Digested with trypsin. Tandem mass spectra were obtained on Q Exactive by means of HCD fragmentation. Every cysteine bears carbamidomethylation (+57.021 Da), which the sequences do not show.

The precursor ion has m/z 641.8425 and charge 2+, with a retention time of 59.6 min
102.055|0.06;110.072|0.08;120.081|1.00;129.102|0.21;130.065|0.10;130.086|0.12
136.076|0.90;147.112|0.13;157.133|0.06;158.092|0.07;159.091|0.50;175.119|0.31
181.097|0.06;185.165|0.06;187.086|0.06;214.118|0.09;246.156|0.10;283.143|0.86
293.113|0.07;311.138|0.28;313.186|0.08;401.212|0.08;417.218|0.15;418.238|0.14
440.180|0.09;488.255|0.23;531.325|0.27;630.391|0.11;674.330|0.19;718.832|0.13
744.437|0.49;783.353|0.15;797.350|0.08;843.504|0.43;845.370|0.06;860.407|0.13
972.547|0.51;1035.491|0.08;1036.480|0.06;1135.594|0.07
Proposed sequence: FYEVNVISGVR (99%)
Modified residues: none
Share of listed intensity explained: 68%
Backbone bonds with an ion: 8 of 10
Assigned peaks: immonium F (120.081) | immonium Y (136.076) | a2 (283.143) | y9 (972.547) | y7 (744.437) | y8 (843.504) | y1 (175.119) | b2 (311.138) | y5 (531.325) | y4 (418.238) | y6 (630.391) | b3 (440.180) | int(VN) (214.118) | y4-NH3 (401.212) | int(VNV) (313.186) | y10 (1135.594) | int(YE) (293.113) | y1-NH3 (158.092) | immonium E (102.055)